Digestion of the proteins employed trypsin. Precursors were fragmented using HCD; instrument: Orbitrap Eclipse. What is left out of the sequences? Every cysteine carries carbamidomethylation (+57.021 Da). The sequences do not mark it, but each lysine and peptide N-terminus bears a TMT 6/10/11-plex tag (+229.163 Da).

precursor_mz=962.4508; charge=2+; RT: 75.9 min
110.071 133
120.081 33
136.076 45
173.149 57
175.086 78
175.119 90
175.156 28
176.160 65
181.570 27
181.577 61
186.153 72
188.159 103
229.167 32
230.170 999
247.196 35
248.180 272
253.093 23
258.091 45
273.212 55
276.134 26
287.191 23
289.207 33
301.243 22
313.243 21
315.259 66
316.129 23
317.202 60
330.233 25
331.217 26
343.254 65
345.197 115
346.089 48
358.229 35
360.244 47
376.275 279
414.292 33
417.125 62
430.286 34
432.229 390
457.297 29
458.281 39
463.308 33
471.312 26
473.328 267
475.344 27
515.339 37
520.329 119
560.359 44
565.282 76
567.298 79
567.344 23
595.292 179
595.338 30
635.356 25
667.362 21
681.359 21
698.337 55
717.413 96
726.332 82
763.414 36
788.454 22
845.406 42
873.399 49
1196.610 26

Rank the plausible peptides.
1) SDYMFQCGADGSK, 0.99

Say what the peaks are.
imm. F: 120.08
imm. Y: 136.08
cleaved tag: 230.17
a(1): 289.21
b(1): 317.20
y(1): 376.28
b(2): 432.23
y(2): 463.31
y(3): 520.33
a(3): 567.30
b(3): 595.29
y(4): 635.36
a(4): 698.34
b(4): 726.33
y(6): 763.41
a(5): 845.41
b(5): 873.40

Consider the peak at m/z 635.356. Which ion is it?
Assignment for m/z 635.356: y(4), i.e. the last 4 residues (DGSK), charge 1+.

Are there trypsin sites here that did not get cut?
No missed cleavages.

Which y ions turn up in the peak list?
y1, y2, y3, y4 and y6.